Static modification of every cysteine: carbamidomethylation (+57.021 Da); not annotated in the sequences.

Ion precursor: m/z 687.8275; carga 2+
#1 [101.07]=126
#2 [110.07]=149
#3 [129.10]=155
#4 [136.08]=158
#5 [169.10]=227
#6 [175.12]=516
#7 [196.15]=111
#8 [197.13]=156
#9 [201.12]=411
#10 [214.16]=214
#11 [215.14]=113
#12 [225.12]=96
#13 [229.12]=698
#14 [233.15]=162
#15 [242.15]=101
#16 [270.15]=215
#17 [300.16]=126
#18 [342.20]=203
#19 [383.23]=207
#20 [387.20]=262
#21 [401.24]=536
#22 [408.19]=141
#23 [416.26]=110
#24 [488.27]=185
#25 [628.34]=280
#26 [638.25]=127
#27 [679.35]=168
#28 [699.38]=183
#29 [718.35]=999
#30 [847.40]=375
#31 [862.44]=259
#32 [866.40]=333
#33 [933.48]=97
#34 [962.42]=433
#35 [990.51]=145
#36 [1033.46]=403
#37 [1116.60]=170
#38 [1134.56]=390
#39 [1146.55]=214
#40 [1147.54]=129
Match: VELADEPAYPDR
Probability correct: 99%
Modifications: none
Calculated mass: 1373.6463 Da
Precursor mass error: -4.3 ppm
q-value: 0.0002
Source protein: Protease TldD (SRIMR7_32020, A0ABY3Z9K6)
Residues: 116-127
Order taken from the database: V1-E2, P7-Y9, P10-D11
Fragment annotation:
mz,ion
136.08,immonium Y
169.10,PA internal
175.12,y1
201.12,a2
229.12,b2
300.16,LAD internal
342.20,b3
387.20,y3
718.35,y6
847.40,y7
962.42,y8
1033.46,y9
1146.55,y10

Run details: The sample was taken from Streptomyces rimosus subsp. rimosus. Experimental condition: material: cells. Proteins were cut into peptides with trypsin. Recorded on Q Exactive HF. Charge deconvolution was applied to those fragments whose charge was readable.